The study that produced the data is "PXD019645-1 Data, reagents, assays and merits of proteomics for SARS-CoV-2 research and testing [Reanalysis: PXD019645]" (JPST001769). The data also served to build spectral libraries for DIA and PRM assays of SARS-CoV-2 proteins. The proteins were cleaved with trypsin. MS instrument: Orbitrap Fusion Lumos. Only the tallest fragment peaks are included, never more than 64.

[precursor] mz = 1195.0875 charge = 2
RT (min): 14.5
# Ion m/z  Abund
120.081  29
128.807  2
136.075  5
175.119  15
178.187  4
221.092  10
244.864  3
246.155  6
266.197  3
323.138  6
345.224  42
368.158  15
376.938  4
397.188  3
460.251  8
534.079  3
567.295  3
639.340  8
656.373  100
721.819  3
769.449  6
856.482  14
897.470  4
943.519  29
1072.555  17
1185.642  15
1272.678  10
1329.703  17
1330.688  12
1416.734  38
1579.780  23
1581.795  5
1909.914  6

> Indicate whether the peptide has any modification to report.
None to report.

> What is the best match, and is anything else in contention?
YGFLGGSQYSGSLESSIPVDVAR (confidence 99%)

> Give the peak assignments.
175.119 [y1], 246.155 [y2], 345.224 [y3], 460.251 [y4], 656.373 [y6], 769.449 [y7], 856.482 [y8], 943.519 [y9], 1072.555 [y10], 1185.642 [y11], 1272.678 [y12], 1329.703 [y13], 1416.734 [y14], 1579.780 [y15], 221.092 [b2], 368.158 [b3], 639.340 [y6-17], 120.081 [immonium F], 136.075 [immonium Y]

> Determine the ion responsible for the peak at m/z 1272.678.
The peak at m/z 1272.678 comes from y12, that is, the last 12 residues (SLESSIPVDVAR), charge 1+.

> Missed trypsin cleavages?
No missed cleavages.